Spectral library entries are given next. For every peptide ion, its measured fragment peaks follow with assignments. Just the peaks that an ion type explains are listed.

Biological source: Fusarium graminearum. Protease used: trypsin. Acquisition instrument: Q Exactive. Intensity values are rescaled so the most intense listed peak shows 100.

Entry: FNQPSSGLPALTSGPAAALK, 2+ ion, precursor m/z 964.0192
[147.113, 3] (y1)
[169.097, 3] (int PA)
[185.093, 2] (int PS)
[226.119, 2] (int QP)
[234.124, 3] (a2)
[243.109, 6] (int NQ)
[245.093, 4] (b2-NH3)
[260.197, 3] (y2)
[262.119, 17] (b2)
[329.146, 5] (int PSSG)
[331.234, 4] (y3)
[373.152, 6] (b3-NH3)
[383.231, 2] (int PALT)
[390.178, 13] (b3)
[402.270, 2] (y4)
[442.232, 11] (int PSSGL)
[570.363, 5] (y6)
[627.387, 11] (y7)
[714.414, 15] (y8)
[718.323, 2] (b7)
[769.437, 5] (y17++)
[813.392, 3] (b8-H2O)
[814.381, 4] (b8-NH3)
[815.468, 17] (y9)
[824.460, 12] (y18-H2O++)
[831.396, 8] (b8)
[928.547, 10] (y10)
[999.584, 4] (y11)
[1078.617, 3] (y12-H2O)
[1096.640, 100] (y12)
[1209.726, 3] (y13)
[1266.752, 10] (y14)
[1353.771, 6] (y15)
[1440.809, 5] (y16)
[1519.865, 3] (y17-H2O)
[1537.863, 34] (y17)
ID confidence: 0.99

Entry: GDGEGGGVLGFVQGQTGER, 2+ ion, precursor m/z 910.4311
[173.056, 3] (b2)
[175.120, 12] (y1)
[187.072, 6] (int GE)
[230.077, 5] (b3)
[244.093, 4] (int GEG)
[271.140, 5] (int GGGV)
[341.110, 3] (b4-H2O)
[359.121, 3] (b4)
[361.184, 7] (y3)
[398.131, 3] (b5-H2O)
[455.154, 4] (b6-H2O)
[462.232, 12] (y4)
[512.175, 12] (b7-H2O)
[530.187, 3] (b7)
[590.289, 4] (y5)
[601.262, 9] (a8)
[611.244, 18] (b8-H2O)
[629.254, 7] (b8)
[647.313, 33] (y6)
[724.326, 6] (b9-H2O)
[742.335, 4] (b9)
[775.372, 32] (y7)
[874.441, 32] (y8)
[928.419, 4] (b11-H2O)
[1021.507, 20] (y9)
[1061.511, 5] (y10-NH3)
[1078.532, 100] (y10)
[1174.588, 3] (y11-NH3)
[1175.597, 3] (y11-NH3 isotope)
[1191.616, 74] (y11)
[1290.690, 10] (y12)
[1347.703, 12] (y13)
[1404.733, 9] (y14)
[1461.744, 12] (y15)
ID confidence: 0.99

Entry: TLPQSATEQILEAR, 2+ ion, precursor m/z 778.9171
[175.120, 9] (y1)
[187.145, 30] (a2)
[198.124, 14] (int PQ-CO)
[215.139, 6] (b2)
[216.099, 3] (int QS)
[226.119, 50] (int PQ)
[246.157, 19] (y2)
[295.141, 3] (int PQS-H2O)
[313.151, 17] (int PQS)
[375.200, 10] (y3)
[384.188, 6] (int PQSA)
[485.237, 3] (int PQSAT)
[488.284, 12] (y4)
[601.370, 8] (y5)
[623.332, 4] (y11++)
[662.849, 15] (y12-H2O++)
[663.344, 21] (y12-NH3++)
[671.854, 51] (y12++)
[712.403, 3] (y6-NH3)
[729.427, 16] (y6)
[858.469, 17] (y7)
[941.501, 2] (y8-H2O)
[959.520, 32] (y8)
[1030.557, 27] (y9)
[1099.583, 6] (y10-H2O)
[1100.560, 3] (y10-NH3)
[1117.589, 100] (y10)
[1228.624, 9] (y11-NH3)
[1245.650, 18] (y11)
[1325.677, 2] (y12-NH3)
[1342.704, 31] (y12)
ID confidence: 0.99